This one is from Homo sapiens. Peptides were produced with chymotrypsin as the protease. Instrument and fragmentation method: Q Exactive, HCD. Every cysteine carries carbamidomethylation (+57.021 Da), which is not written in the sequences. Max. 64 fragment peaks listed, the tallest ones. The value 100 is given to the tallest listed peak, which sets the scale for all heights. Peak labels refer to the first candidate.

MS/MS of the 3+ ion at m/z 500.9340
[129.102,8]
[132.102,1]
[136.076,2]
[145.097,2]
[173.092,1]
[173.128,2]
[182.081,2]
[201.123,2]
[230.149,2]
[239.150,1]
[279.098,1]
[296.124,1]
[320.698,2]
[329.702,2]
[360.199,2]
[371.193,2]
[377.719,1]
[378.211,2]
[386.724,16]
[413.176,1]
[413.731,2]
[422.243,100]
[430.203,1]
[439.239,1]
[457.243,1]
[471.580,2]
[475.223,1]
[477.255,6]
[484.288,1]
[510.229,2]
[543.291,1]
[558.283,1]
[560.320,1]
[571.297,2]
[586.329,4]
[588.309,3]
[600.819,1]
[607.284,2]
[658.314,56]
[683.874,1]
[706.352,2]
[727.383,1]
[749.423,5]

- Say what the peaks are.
  360.199 is y3, 475.223 is y4, 588.309 is y5, 422.243 is y7++, 600.819 is y10++, 430.203 is b4, 543.291 is b5, 658.314 is b6, 457.243 is b8++, 571.297 is b10++, 727.383 is y6-NH3, 413.731 is y7-NH3++, 413.176 is b4-NH3, 484.288 is int. IDVR

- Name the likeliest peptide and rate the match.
  SGREIDVRIDRNA
Posterior probability: 0.95

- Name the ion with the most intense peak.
  Identity of m/z 422.243: y7++ - the last 7 residues (VRIDRNA), charge 2+.